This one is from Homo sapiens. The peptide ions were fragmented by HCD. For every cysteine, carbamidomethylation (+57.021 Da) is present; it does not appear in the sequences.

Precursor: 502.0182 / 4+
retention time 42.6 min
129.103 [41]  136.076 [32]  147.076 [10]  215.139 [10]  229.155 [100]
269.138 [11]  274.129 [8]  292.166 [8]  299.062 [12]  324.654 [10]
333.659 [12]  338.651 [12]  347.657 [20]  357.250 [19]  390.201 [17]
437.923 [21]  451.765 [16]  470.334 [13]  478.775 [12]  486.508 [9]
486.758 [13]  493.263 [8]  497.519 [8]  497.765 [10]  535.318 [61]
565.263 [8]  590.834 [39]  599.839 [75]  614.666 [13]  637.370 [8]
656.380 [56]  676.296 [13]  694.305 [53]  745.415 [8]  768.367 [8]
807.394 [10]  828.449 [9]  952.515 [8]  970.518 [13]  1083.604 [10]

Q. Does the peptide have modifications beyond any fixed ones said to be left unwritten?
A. No modifications to list.

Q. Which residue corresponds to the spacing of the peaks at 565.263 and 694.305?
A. Subtraction gives 129.042, which matches the residue mass of glutamate (E) (129.043).

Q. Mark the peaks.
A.
- 229.155: y2
- 357.250: y3
- 470.334: y4
- 828.449: y7
- 478.775: y8 2+
- 535.318: y9 2+
- 599.839: y10 2+
- 656.380: y11 2+
- 437.923: y11 3+
- 614.666: y16 3+
- 292.166: b2
- 565.263: b5
- 694.305: b6
- 347.657: b6 2+
- 807.394: b7
- 768.367: b13 2+
- 590.834: y10-H2O 2+
- 274.129: b5-H2O 2+
- 676.296: b6-H2O
- 338.651: b6-H2O 2+
- 497.519: parent-H2O 4+
- 497.765: parent-NH3 4+
- 136.076: Imm-Y

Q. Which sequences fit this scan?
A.
- YKDGTELELKENDIKPL (confident)

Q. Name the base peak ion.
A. That peak, m/z 229.155, is y2: the last 2 residues (PL), charge 1+.

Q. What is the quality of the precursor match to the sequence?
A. m/z (calc) = 502.0177; error = +1.1 ppm.

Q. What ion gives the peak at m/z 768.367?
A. That peak, m/z 768.367, is b13 2+: the first 13 residues (YKDGTELELKEND), charge 2+.

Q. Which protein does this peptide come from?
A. Delta(14)-sterol reductase LBR (LBR, Q14739), residues 41 to 57.